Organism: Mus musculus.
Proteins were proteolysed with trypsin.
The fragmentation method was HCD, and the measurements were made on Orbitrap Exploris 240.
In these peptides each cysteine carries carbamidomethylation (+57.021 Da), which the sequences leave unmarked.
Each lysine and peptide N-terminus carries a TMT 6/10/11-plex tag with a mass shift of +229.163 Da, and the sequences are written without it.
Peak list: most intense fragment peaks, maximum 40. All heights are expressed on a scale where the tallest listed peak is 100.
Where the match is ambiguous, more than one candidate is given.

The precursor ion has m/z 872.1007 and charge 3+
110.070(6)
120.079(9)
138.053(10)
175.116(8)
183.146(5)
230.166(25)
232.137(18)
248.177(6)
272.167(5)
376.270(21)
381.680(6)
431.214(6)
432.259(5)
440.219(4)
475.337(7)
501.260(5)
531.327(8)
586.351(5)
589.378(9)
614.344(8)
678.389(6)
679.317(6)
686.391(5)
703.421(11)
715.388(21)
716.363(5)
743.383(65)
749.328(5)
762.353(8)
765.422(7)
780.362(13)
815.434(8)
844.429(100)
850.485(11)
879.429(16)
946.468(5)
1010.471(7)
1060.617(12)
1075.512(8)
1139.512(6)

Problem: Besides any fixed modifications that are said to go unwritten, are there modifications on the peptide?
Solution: Yes, as follows: oxidation on M4.

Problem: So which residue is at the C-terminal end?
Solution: K, that is, lysine.

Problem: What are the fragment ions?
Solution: y1 = 376.270; y2 = 475.337; y3 = 589.378; y4 = 703.421; y5 = 850.485; y7 = 1060.617; b4 = 679.317; b5 = 780.362; b6 = 879.429; b7 = 1010.471; b8 = 1139.512; y4-NH3 = 686.391; b5-CH4SO = 716.363; b5-H2O = 762.353; b6-CH4SO = 815.434; b7-CH4SO = 946.468; b8-CH4SO = 1075.512; imm. F = 120.079; intact tag = 230.166

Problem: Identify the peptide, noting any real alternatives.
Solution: QSSM[+15.9949]TVMEAQESPLFNNVK, 99%

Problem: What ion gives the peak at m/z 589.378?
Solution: The m/z 589.378 peak is y3, meaning the last 3 residues (NVK), charge 1+.